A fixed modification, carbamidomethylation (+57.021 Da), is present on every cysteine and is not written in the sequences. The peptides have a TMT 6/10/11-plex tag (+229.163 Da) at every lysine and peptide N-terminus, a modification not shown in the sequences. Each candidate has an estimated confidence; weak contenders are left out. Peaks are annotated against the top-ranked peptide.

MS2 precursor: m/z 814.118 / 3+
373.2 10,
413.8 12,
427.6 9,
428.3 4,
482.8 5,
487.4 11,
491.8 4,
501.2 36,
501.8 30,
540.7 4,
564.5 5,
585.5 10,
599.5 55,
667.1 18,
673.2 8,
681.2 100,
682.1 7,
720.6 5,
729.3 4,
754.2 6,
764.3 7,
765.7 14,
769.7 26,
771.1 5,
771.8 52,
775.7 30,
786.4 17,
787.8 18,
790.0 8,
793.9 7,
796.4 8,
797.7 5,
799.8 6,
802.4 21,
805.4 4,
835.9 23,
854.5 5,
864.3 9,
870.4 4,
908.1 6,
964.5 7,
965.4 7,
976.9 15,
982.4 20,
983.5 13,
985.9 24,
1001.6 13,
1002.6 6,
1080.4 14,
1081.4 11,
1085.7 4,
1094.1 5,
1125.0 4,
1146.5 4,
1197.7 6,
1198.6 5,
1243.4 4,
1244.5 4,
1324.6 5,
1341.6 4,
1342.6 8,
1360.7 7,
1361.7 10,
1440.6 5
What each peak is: {"373.2": "y3", "427.6": "b4(2+)", "491.8": "y10-H3PO4(2+)", "501.2": "b5(2+)", "540.7": "y10(2+)", "599.5": "b7(2+)", "673.2": "y7-H3PO4", "681.2": "b8(2+)", "729.3": "b9(2+)", "754.2": "y7-NH3", "771.1": "y7", "786.4": "b10(2+)", "793.9": "y14(2+)", "835.9": "b11(2+)", "854.5": "b4", "864.3": "b12(2+)", "870.4": "y8", "982.4": "y10-H3PO4", "985.9": "b15-H3PO4(2+)", "1001.6": "b5", "1002.6": "b5 isotope", "1080.4": "y10", "1081.4": "y10 isotope", "1197.7": "b7", "1198.6": "b7 isotope", "1243.4": "y11", "1244.5": "y11 isotope", "1324.6": "y12-H2O", "1341.6": "y13-H3PO4", "1342.6": "y12", "1360.7": "b8"}
Likeliest peptide: GKPIFPVYPLVGSSS(+79.97)PTR (prob. 0.75); GKPIFPVYPLVGSS(+79.97)SPTR (prob. 0.15); GKPIFPVYPLVGS(+79.97)SSPTR (prob. 0.10)
Protein match: Ankyrin repeat domain-containing protein SOWAHB (SOWAHB, A6NEL2)
Species: Homo sapiens

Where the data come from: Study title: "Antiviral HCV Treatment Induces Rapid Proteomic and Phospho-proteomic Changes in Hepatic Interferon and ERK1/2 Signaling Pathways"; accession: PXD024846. Source species: Homo sapiens. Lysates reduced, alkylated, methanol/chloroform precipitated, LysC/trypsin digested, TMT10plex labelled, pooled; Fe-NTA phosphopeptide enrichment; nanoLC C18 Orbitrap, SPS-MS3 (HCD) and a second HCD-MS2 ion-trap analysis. Sample conditions: material: liver biopsy; clinical group: chronic hepatitis C virus infection; treatment: before and after direct-acting antiviral therapy mixed in TMT plex. Instrument for these spectra: Orbitrap Fusion. Fragment tolerance: 0.5 m/z.